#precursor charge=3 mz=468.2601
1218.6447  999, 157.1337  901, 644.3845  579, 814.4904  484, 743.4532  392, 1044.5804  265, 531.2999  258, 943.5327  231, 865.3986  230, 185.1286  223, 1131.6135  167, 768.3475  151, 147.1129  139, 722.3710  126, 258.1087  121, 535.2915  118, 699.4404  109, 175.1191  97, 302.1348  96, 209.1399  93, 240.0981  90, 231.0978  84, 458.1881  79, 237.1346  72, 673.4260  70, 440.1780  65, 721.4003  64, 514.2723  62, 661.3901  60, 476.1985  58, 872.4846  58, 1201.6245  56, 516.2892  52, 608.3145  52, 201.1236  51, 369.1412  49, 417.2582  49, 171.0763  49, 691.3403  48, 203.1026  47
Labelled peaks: y1 +R (175.1191); y11 (1218.6447); b2 +AL (185.1286); b7 (743.4532); b8 +E (872.4846); b9 +A (943.5327); b10 +T (1044.5804); b11 +S (1131.6135); y11-17 (1201.6245); a2 (157.1337); int EAT (302.1348)
Sequence: ALLAVQFEATSPR [90%]
Mods: none
Chemical formula: C63H103N17O19
Theoretical neutral mass: 1401.7616 Da
Share of listed intensity explained: 50%
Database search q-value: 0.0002
Source protein: Otogelin-like protein (Otogl, F7A4A7)
Measured neutral mass: 1401.758 Da

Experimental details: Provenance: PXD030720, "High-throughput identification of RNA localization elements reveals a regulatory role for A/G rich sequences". Source species: Mus musculus. The sample: material: RNA pull-down eluate from differentiated neuronal cell lysate; extract: desthiobiotinylated RNA affinity purification. The sample was digested using trypsin. Mass spectrometer: Q Exactive HF. Peaks come from MaxQuant's processed lists, in which most multiply charged fragments are given as 1+.